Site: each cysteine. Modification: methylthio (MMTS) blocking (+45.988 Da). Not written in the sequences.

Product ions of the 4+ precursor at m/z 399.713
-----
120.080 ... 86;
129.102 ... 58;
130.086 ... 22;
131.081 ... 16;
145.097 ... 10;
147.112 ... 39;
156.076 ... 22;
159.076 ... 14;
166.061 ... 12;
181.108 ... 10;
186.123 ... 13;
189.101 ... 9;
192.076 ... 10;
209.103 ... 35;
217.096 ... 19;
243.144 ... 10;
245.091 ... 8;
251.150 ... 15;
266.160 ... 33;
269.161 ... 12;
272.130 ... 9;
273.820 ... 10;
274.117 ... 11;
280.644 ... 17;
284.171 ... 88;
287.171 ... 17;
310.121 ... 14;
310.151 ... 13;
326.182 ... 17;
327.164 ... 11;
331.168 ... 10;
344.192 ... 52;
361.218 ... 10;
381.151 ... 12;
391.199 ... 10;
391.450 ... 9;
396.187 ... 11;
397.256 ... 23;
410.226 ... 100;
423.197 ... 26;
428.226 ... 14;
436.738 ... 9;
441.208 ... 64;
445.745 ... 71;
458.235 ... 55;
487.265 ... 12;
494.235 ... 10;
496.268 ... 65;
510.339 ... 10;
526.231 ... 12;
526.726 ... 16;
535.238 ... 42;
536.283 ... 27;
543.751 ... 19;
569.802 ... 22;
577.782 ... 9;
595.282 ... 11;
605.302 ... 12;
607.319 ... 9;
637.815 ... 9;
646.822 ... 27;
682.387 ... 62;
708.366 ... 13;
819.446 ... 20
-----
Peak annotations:
m/z 147.112: y1
m/z 284.171: y2
m/z 397.256: y3
m/z 510.339: y4
m/z 682.387: y6
m/z 819.446: y7
m/z 410.226: y7++
m/z 273.820: y7+++
m/z 445.745: y8++
m/z 496.268: y9++
m/z 569.802: y10++
m/z 186.123: b2
m/z 287.171: b3
m/z 344.192: b4
m/z 458.235: b5
m/z 605.302: b6
m/z 543.751: b11++
m/z 129.102: y1-H2O
m/z 130.086: y1-NH3
m/z 266.160: y2-H2O
m/z 436.738: y8-H2O++
m/z 487.265: y9-H2O++
m/z 646.822: y12-NH3++
m/z 269.161: b3-H2O
m/z 326.182: b4-H2O
m/z 327.164: b4-NH3
m/z 441.208: b5-NH3
m/z 535.238: b11-NH3++
m/z 131.081: internal-GT-CO
m/z 159.076: internal-GT
m/z 181.108: internal-AH-CO
m/z 209.103: internal-AH
m/z 251.150: internal-IH
m/z 310.151: internal-TAH
m/z 381.151: internal-AHGD
m/z 423.197: internal-HGDI
m/z 120.080: immonium F
Top candidate: KGTGNFTAHGDIIHK, probability 0.99
PTMs: none; Molecular formula: C70H110N22O21; Share of listed intensity explained: 78%; Bond coverage: 12 of 14; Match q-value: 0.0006

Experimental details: Cleaved with trypsin. Fragmented using HCD.